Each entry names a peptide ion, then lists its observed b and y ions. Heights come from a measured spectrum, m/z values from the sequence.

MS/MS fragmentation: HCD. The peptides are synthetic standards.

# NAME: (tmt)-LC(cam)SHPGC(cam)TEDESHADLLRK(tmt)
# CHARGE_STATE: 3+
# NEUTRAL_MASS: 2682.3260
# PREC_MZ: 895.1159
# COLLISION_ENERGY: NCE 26
| Mass | Intensity | annotation |
| --- | --- | --- |
| 343.254 | 24 | b1 |
| 364.192 | 4 | b4^2+ |
| 376.276 | 32 | y1 |
| 379.776 | 64 | y4^2+ |
| 437.290 | 4 | y5^2+ |
| 441.229 | 3 | b6^2+ |
| 472.808 | 5 | y6^2+ |
| 503.285 | 22 | b2 |
| 521.244 | 2 | b7^2+ |
| 532.377 | 3 | y2 |
| 541.338 | 10 | y7^2+ |
| 584.854 | 24 | y8^2+ |
| 590.317 | 32 | b3 |
| 649.375 | 35 | y9^2+ |
| 693.803 | 11 | b10^2+ |
| 706.888 | 15 | y10^2+ |
| 727.376 | 79 | b4 |
| 758.324 | 6 | b11^2+ |
| 758.545 | 22 | y4 |
| 771.410 | 7 | y11^2+ |
| 801.840 | 4 | b12^2+ |
| 821.934 | 6 | y12^2+ |
| 824.429 | 2 | b5 |
| 873.572 | 6 | y5 |
| 881.450 | 12 | b6 |
| 901.949 | 6 | y13^2+ |
| 930.460 | 10 | y14^2+ |
| 944.609 | 13 | y6 |
| 963.401 | 11 | b15^2+ |
| 978.986 | 100 | y15^2+ |
| 1047.515 | 5 | y16^2+ |
| 1076.485 | 4 | b17^2+ |
| 1081.668 | 7 | y7 |
| 1091.031 | 5 | y17^2+ |
| 1154.536 | 3 | b18^2+ |
| 1168.700 | 9 | y8 |
| 1271.571 | 6 | b9 |
| 1297.743 | 11 | y9 |
| 1386.598 | 16 | b10 |
| 1412.770 | 7 | y10 |
| 1515.641 | 6 | b11 |
| 1541.812 | 5 | y11 |
| 1802.890 | 4 | y13 |
| 1925.796 | 3 | b15 |
| 1956.965 | 7 | y15 |

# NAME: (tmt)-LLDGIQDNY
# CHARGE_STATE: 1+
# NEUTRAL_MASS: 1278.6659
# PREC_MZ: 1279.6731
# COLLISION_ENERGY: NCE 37
| Mass | Intensity | annotation |
| --- | --- | --- |
| 343.254 | 63 | b1 |
| 456.338 | 26 | b2 |
| 571.365 | 100 | b3 |
| 628.387 | 66 | b4 |
| 741.471 | 13 | b5 |
| 869.529 | 6 | b6 |
| 984.556 | 11 | b7 |
| 1098.599 | 1 | b8 |

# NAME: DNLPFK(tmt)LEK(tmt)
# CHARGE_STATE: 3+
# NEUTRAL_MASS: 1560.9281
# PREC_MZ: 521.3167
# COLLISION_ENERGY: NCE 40
| Mass | Intensity | annotation |
| --- | --- | --- |
| 230.077 | 95 | b2 |
| 343.161 | 4 | b3 |
| 376.276 | 45 | y1 |
| 488.334 | 43 | y4^2+ |
| 505.318 | 37 | y2 |
| 561.868 | 50 | y5^2+ |
| 610.394 | 100 | y6^2+ |
| 618.402 | 33 | y3 |
| 666.936 | 3 | y7^2+ |
| 975.660 | 2 | y4 |

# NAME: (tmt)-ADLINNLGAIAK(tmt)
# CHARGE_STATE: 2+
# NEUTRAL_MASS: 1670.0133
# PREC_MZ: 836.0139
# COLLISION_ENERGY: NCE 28
| Mass | Intensity | annotation |
| --- | --- | --- |
| 301.207 | 26 | b1 |
| 376.276 | 59 | y1 |
| 416.234 | 100 | b2 |
| 447.313 | 70 | y2 |
| 529.318 | 50 | b3 |
| 560.397 | 28 | y3 |
| 631.434 | 15 | y4 |
| 642.402 | 55 | b4 |
| 688.456 | 67 | y5 |
| 756.445 | 22 | b5 |
| 801.540 | 21 | y6 |
| 870.488 | 29 | b6 |
| 915.582 | 18 | y7 |
| 983.572 | 35 | b7 |
| 1029.625 | 39 | y8 |
| 1040.594 | 10 | b8 |
| 1111.631 | 20 | b9 |
| 1142.709 | 16 | y9 |
| 1224.715 | 21 | b10 |
| 1255.794 | 28 | y10 |
| 1295.752 | 13 | b11 |
| 1370.820 | 7 | y11 |

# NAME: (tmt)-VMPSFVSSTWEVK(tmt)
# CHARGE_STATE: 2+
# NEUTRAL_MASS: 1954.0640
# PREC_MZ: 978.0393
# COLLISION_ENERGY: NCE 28
| Mass | Intensity | annotation |
| --- | --- | --- |
| 329.239 | 3 | b1 |
| 376.276 | 2 | y1 |
| 460.279 | 6 | b2 |
| 475.344 | 2 | y2 |
| 978.546 | 100 | y6 |
| 1065.578 | 1 | y7 |
| 1495.799 | 3 | y11 |

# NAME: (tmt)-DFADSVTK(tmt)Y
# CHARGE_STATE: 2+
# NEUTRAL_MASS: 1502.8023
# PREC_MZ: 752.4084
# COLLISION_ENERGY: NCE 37
| Mass | Intensity | annotation |
| --- | --- | --- |
| 345.197 | 54 | b1 |
| 492.266 | 27 | b2 |
| 539.339 | 26 | y2 |
| 563.303 | 18 | b3 |
| 640.387 | 34 | y3 |
| 661.871 | 19 | b8^2+ |
| 678.330 | 100 | b4 |
| 739.455 | 12 | y4 |
| 765.362 | 42 | b5 |
| 826.487 | 50 | y5 |
| 864.430 | 24 | b6 |
| 941.514 | 14 | y6 |
| 965.478 | 18 | b7 |
| 1012.551 | 15 | y7 |
| 1159.620 | 19 | y8 |

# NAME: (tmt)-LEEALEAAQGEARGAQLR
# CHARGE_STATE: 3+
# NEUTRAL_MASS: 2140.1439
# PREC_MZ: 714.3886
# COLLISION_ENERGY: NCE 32
| Mass | Intensity | annotation |
| --- | --- | --- |
| 175.119 | 83 | y1 |
| 288.203 | 8 | y2 |
| 343.254 | 33 | b1 |
| 386.233 | 100 | y7^2+ |
| 472.297 | 25 | b2 |
| 544.320 | 25 | y5 |
| 578.813 | 8 | y11^2+ |
| 601.339 | 25 | b3 |
| 614.331 | 75 | y12^2+ |
| 672.377 | 42 | b4 |
| 678.853 | 8 | y13^2+ |
| 770.913 | 25 | y15^2+ |
| 785.461 | 33 | b5 |
| 799.423 | 8 | b13^2+ |
| 835.434 | 25 | y16^2+ |
| 899.956 | 33 | y17^2+ |
| 914.503 | 33 | b6 |
| 927.481 | 25 | b16^2+ |
| 984.023 | 33 | b17^2+ |
| 985.540 | 17 | b7 |

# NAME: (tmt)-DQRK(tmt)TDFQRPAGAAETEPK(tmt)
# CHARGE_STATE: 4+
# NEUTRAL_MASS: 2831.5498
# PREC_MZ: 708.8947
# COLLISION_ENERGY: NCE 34
| Mass | Intensity | annotation |
| --- | --- | --- |
| 237.168 | 17 | y2^2+ |
| 345.197 | 38 | b1 |
| 376.276 | 23 | y1 |
| 473.328 | 100 | y2 |
| 545.311 | 3 | b9^3+ |
| 601.341 | 3 | b11^3+ |
| 601.848 | 36 | b6^2+ |
| 620.348 | 6 | b12^3+ |
| 629.357 | 5 | b3 |
| 644.027 | 3 | b13^3+ |
| 678.378 | 3 | y11^2+ |
| 703.419 | 12 | y4 |
| 710.720 | 11 | b15^3+ |
| 735.407 | 6 | y16^3+ |
| 739.412 | 3 | b8^2+ |
| 744.403 | 3 | b16^3+ |
| 787.417 | 14 | b17^3+ |
| 815.941 | 25 | y13^2+ |
| 817.462 | 6 | b9^2+ |
| 830.127 | 22 | y18^3+ |
| 832.461 | 5 | y5 |
| 873.455 | 3 | y14^2+ |
| 903.498 | 5 | y6 |
| 1065.576 | 5 | b15^2+ |
| 1180.622 | 5 | b17^2+ |
| 1199.647 | 3 | y10 |
| 1202.689 | 5 | b6 |

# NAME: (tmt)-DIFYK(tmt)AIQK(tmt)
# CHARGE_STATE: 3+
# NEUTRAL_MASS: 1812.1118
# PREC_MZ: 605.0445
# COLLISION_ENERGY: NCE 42
| Mass | Intensity | annotation |
| --- | --- | --- |
| 345.197 | 100 | b1 |
| 376.276 | 39 | y1 |
| 458.281 | 36 | b2 |
| 504.334 | 40 | y2 |
| 523.360 | 8 | y5^2+ |
| 563.339 | 23 | b5^2+ |
| 598.858 | 23 | b6^2+ |
| 604.892 | 10 | y6^2+ |
| 617.418 | 20 | y3 |
| 655.400 | 10 | b7^2+ |
| 678.426 | 11 | y7^2+ |
| 688.456 | 27 | y4 |
| 719.429 | 6 | b8^2+ |
| 734.968 | 10 | y8^2+ |
| 768.413 | 14 | b4 |
| 1045.713 | 2 | y5 |
| 1125.671 | 3 | b5 |
| 1196.708 | 2 | b6 |
| 1208.777 | 2 | y6 |

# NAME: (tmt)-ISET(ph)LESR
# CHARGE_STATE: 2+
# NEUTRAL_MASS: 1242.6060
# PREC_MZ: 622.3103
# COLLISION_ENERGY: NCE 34
| Mass | Intensity | annotation |
| --- | --- | --- |
| 175.119 | 20 | y1 |
| 262.151 | 100 | y2 |
| 343.254 | 23 | b1 |
| 391.194 | 8 | y3 |
| 430.286 | 7 | b2 |
| 504.278 | 25 | y4 |
| 559.329 | 21 | b3 |
| 901.366 | 2 | y7 |
| 982.470 | 6 | b6 |
| 1069.502 | 1 | b7 |

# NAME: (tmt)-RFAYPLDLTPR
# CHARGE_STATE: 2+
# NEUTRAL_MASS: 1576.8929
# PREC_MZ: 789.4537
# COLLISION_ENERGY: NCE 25
| Mass | Intensity | annotation |
| --- | --- | --- |
| 175.119 | 3 | y1 |
| 272.172 | 7 | y2 |
| 373.219 | 2 | y3 |
| 386.271 | 10 | b1 |
| 486.303 | 98 | y4 |
| 546.806 | 3 | b7^2+ |
| 601.330 | 2 | y5 |
| 604.377 | 1 | b3 |
| 653.871 | 5 | b9^2+ |
| 702.398 | 3 | b10^2+ |
| 767.440 | 48 | b4 |
| 811.467 | 3 | y7 |
| 1045.568 | 2 | y9 |
| 1092.604 | 100 | b7 |
| 1192.636 | 12 | y10 |
| 1205.688 | 2 | b8 |
| 1306.736 | 6 | b9 |
| 1403.788 | 2 | b10 |

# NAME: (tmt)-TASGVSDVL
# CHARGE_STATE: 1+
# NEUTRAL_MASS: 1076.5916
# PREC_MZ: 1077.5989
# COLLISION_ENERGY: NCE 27
| Mass | Intensity | annotation |
| --- | --- | --- |
| 331.218 | 11 | b1 |
| 402.255 | 18 | b2 |
| 489.287 | 16 | b3 |
| 546.308 | 13 | b4 |
| 645.377 | 43 | b5 |
| 732.409 | 16 | b6 |
| 747.388 | 2 | y8 |
| 847.436 | 100 | b7 |
| 946.504 | 63 | b8 |